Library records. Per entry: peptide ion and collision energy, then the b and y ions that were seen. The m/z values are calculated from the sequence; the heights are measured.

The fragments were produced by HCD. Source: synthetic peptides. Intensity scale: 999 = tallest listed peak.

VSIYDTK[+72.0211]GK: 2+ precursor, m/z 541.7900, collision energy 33
  983.50 = 448 [y8]
  896.47 = 344 [y7]
  879.45 = 8 [b7]
  783.39 = 999 [y6]
  620.32 = 443 [y5]
  505.30 = 304 [y4]
  448.74 = 18 [y7++]
  404.25 = 175 [y3]
  392.20 = 7 [y6++]
  300.19 = 19 [b3]
  204.13 = 82 [y2]
  187.11 = 228 [b2]
  147.11 = 31 [y1]

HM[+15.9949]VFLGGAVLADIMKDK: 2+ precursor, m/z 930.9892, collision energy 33
  1340.70 = 181 [b13]
  1227.62 = 236 [b12]
  928.47 = 213 [b9]
  829.40 = 279 [b8]
  644.32 = 185 [b5]
  531.24 = 385 [b4]
  384.17 = 467 [b3]
  285.10 = 760 [b2]
  147.11 = 999 [y1]

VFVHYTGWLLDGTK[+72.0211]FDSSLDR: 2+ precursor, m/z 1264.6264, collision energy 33
  1882.92 = 312 [y16]
  1781.87 = 234 [y15]
  1724.85 = 120 [y14]
  1538.77 = 253 [y13]
  1425.69 = 392 [y12]
  1331.68 = 102 [b11]
  1312.60 = 338 [y11]
  1216.65 = 57 [b10]
  1197.57 = 999 [y10]
  1103.57 = 92 [b9]
  1092.02 = 181 [y18++]
  1039.51 = 60 [y8]
  990.48 = 172 [b8]
  839.39 = 86 [y7]
  804.40 = 128 [b7]
  747.38 = 143 [b6]
  692.32 = 69 [y6]
  646.33 = 326 [b5]
  577.29 = 790 [y5]
  490.26 = 64 [y4]
  483.27 = 534 [b4]
  346.21 = 57 [b3]
  290.15 = 56 [y2]
  247.14 = 191 [b2]
  175.12 = 497 [y1]

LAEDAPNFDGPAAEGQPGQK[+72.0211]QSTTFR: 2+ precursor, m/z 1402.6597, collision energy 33
  1831.89 = 95 [y17]
  1774.87 = 61 [y16]
  1606.78 = 68 [y14]
  1535.74 = 117 [y13]
  1406.70 = 197 [y12]
  1349.68 = 71 [y11]
  1221.62 = 999 [y10]
  1124.57 = 68 [y9]
  973.43 = 76 [b9]
  939.49 = 126 [y7]
  739.37 = 173 [y6]
  611.31 = 164 [y5]
  524.28 = 72 [y4]
  500.24 = 81 [b5]
  429.20 = 97 [b4]
  423.24 = 85 [y3]
  322.19 = 69 [y2]
  314.17 = 39 [b3]
  185.13 = 52 [b2]
  175.12 = 120 [y1]

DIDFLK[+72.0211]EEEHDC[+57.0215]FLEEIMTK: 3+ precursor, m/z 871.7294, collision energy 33
  1062.50 = 280 [b8]
  1010.52 = 78 [y8]
  863.45 = 146 [y7]
  750.37 = 248 [y6]
  621.33 = 172 [y5]
  604.30 = 47 [b5]
  492.29 = 204 [y4]
  491.21 = 245 [b4]
  379.20 = 514 [y3]
  344.15 = 999 [b3]
  248.16 = 492 [y2]
  229.12 = 765 [b2]
  147.11 = 368 [y1]

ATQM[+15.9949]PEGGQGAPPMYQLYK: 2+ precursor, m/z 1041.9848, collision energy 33
  1635.78 = 168 [y15]
  1538.73 = 17 [y14]
  1409.69 = 101 [y13]
  1352.67 = 34 [y12]
  1295.65 = 14 [y11]
  1167.59 = 129 [y10]
  1110.57 = 56 [y9]
  1044.44 = 25 [b11]
  1039.53 = 999 [y8]
  942.48 = 94 [y7]
  845.42 = 25 [y6]
  818.40 = 37 [y15++]
  788.32 = 15 [b8]
  714.38 = 76 [y5]
  551.32 = 81 [y4]
  545.24 = 12 [b5]
  448.19 = 160 [b4]
  423.26 = 69 [y3]
  310.18 = 98 [y2]
  301.15 = 216 [b3]
  173.09 = 24 [b2]
  147.11 = 50 [y1]

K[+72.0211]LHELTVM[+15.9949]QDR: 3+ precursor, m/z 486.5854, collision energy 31
  1040.54 = 4 [b8]
  1007.48 = 21 [y8]
  893.51 = 85 [b7]
  878.44 = 10 [y7]
  794.44 = 365 [b6]
  765.36 = 84 [y6]
  693.39 = 251 [b5]
  664.31 = 366 [y5]
  629.32 = 18 [y10++]
  580.31 = 366 [b4]
  565.24 = 999 [y4]
  520.78 = 3 [b8++]
  504.24 = 54 [y8++]
  451.27 = 173 [b3]
  447.26 = 32 [b7++]
  418.20 = 627 [y3]
  397.72 = 140 [b6++]
  383.18 = 41 [y6++]
  347.20 = 84 [b5++]
  332.66 = 120 [y5++]
  314.21 = 49 [b2]
  290.66 = 55 [b4++]
  290.15 = 162 [y2]
  283.12 = 155 [y4++]
  175.12 = 417 [y1]

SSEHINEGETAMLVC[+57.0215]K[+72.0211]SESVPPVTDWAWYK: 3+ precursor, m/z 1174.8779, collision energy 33
  1664.80 = 38 [y14]
  1498.68 = 192 [b14]
  1399.62 = 161 [b13]
  1361.69 = 62 [y11]
  1286.53 = 192 [b12]
  1262.62 = 999 [y10]
  1165.57 = 140 [y9]
  1155.49 = 181 [b11]
  1084.45 = 71 [b10]
  983.41 = 109 [b9]
  969.45 = 89 [y7]
  868.40 = 52 [y6]
  797.34 = 100 [b7]
  753.37 = 117 [y5]
  668.30 = 64 [b6]
  643.77 = 49 [b12++]
  631.81 = 351 [y10++]
  583.29 = 27 [y9++]
  578.25 = 32 [b11++]
  567.29 = 30 [y4]
  554.26 = 103 [b5]
  496.26 = 63 [y3]
  441.17 = 64 [b4]
  310.18 = 120 [y2]
  147.11 = 99 [y1]

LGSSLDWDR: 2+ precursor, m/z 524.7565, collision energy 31
  935.42 = 999 [y8]
  878.40 = 477 [y7]
  791.37 = 259 [y6]
  704.34 = 256 [y5]
  591.25 = 429 [y4]
  476.23 = 342 [y3]
  468.21 = 14 [y8++]
  458.26 = 17 [b5]
  439.70 = 5 [y7++]
  396.19 = 29 [y6++]
  345.18 = 29 [b4]
  296.13 = 13 [y4++]
  290.15 = 112 [y2]
  258.14 = 107 [b3]
  175.12 = 715 [y1]
  171.11 = 651 [b2]

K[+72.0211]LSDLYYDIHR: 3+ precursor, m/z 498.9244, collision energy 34
  1181.56 = 53 [y9]
  1094.53 = 40 [y8]
  979.50 = 75 [y7]
  866.42 = 475 [y6]
  792.41 = 40 [b6]
  703.35 = 999 [y5]
  629.35 = 129 [b5]
  540.29 = 723 [y4]
  516.27 = 413 [b4]
  490.25 = 42 [y7++]
  433.71 = 55 [y6++]
  425.26 = 630 [y3]
  401.24 = 87 [b3]
  352.18 = 97 [y5++]
  314.21 = 282 [b2]
  312.18 = 301 [y2]
  270.65 = 28 [y4++]
  213.13 = 63 [y3++]
  201.12 = 211 [b3++]
  175.12 = 558 [y1]
  156.59 = 35 [y2++]